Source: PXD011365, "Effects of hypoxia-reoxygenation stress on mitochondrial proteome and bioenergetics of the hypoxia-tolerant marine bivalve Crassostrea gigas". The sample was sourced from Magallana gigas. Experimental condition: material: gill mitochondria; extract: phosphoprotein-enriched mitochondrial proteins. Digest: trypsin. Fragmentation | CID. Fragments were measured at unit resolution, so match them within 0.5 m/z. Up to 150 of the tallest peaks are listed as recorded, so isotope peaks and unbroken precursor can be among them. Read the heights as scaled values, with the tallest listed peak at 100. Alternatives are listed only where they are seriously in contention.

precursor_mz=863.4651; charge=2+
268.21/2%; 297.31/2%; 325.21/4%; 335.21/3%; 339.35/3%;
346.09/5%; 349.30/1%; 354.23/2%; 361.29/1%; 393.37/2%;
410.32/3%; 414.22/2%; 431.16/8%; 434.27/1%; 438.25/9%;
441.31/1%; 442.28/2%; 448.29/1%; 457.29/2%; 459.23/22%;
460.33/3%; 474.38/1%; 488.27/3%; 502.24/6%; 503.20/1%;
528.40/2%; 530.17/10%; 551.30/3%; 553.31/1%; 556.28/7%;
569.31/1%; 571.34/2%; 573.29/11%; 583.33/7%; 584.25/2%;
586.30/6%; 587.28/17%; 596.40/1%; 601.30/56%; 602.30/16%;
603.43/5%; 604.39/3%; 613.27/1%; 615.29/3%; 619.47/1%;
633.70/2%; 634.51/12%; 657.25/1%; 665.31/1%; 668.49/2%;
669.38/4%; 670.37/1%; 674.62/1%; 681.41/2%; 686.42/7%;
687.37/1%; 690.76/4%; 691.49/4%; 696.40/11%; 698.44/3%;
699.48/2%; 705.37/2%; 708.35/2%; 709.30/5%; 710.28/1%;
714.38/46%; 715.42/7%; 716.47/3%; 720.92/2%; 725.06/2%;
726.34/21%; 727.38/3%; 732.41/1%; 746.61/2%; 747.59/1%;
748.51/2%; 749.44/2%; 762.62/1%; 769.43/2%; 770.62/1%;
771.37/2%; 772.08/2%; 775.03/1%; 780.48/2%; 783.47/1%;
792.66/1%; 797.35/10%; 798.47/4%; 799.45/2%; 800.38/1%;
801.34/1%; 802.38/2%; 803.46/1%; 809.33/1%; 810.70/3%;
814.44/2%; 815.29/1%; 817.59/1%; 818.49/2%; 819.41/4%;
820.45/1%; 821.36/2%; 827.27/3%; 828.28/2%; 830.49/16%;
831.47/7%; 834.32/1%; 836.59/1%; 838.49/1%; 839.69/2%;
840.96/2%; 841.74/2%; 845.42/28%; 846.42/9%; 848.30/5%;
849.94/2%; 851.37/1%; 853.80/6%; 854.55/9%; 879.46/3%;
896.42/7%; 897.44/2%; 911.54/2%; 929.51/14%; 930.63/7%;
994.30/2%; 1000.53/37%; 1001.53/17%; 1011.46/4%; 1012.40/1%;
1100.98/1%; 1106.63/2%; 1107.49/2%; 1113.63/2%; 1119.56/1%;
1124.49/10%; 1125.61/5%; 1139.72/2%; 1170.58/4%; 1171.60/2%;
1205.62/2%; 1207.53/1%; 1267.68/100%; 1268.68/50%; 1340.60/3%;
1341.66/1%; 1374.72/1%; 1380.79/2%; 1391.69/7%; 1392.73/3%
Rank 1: GC(+71.04)NLPGIAVDLPAVSTK (moderate)
Precursor neutral mass: 1724.916 Da
Annotation: 335.21 is y3; 346.09 is b3; 431.16 is a4; 442.28 is b4-NH3; 459.23 is b4; 460.33 is b4 isotope; 488.27 is y5-NH3; 556.28 is b5; 602.30 is y6; 603.43 is y6 isotope; 634.51 is y13++; 708.35 is b7-H2O; 709.30 is b7-NH3; 710.28 is b7-NH3 isotope; 715.42 is y7; 716.47 is y7 isotope; 726.34 is b7; 727.38 is b7 isotope; 797.35 is b8; 798.47 is b8 isotope; 830.49 is y8; 831.47 is y8 isotope; 854.55 is parent-H2O++; 879.46 is b9-NH3; 896.42 is b9; 897.44 is b9 isotope; 929.51 is y9; 930.63 is y9 isotope; 1000.53 is y10; 1001.53 is y10 isotope; 1011.46 is b10; 1012.40 is b10 isotope; 1107.49 is b11-NH3; 1113.63 is y11; 1124.49 is b11; 1125.61 is b11 isotope; 1170.58 is y12; 1171.60 is y12 isotope; 1267.68 is y13; 1268.68 is y13 isotope; 1380.79 is y14; 1391.69 is b14; 1392.73 is b14 isotope